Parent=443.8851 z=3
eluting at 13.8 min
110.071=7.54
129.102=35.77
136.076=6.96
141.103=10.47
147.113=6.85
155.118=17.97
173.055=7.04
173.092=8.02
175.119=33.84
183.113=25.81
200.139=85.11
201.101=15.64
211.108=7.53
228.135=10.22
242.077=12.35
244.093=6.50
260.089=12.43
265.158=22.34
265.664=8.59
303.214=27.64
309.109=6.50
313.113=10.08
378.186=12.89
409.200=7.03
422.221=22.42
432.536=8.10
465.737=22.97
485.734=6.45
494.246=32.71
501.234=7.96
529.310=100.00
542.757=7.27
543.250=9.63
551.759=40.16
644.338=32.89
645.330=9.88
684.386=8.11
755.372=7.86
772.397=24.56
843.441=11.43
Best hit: NLDGSAQDPEKR
Confidence: near certain, 99%
Next best: -
Mods: none; Calculated mass: 1328.6321 Da; Mass error: +1.1 ppm; Bond coverage: 9 of 11; Measured neutral mass: 1328.633 Da; Stretches of unproven order: N1-L2, P9-E10
Fragment ions:
DG internal	173.055
y1	175.119
a2	200.139
b2-NH3	211.108
b2	228.135
DGS-H2O internal	242.077
QD internal	244.093
DGS internal	260.089
y4^2	265.158
y2	303.214
y6-NH3^2	378.186
y7^2	422.221
y8^2	465.737
y9-NH3^2	485.734
y9^2	494.246
y4	529.310
y10-H2O^2	542.757
y10-NH3^2	543.250
y10^2	551.759
y5	644.338
y6-NH3	755.372
y6	772.397
y7	843.441

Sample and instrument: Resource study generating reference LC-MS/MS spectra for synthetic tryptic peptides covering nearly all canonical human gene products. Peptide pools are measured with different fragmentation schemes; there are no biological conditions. Experimental condition: run type: standard. The fragmentation method was HCD. The peptides are synthetic standards.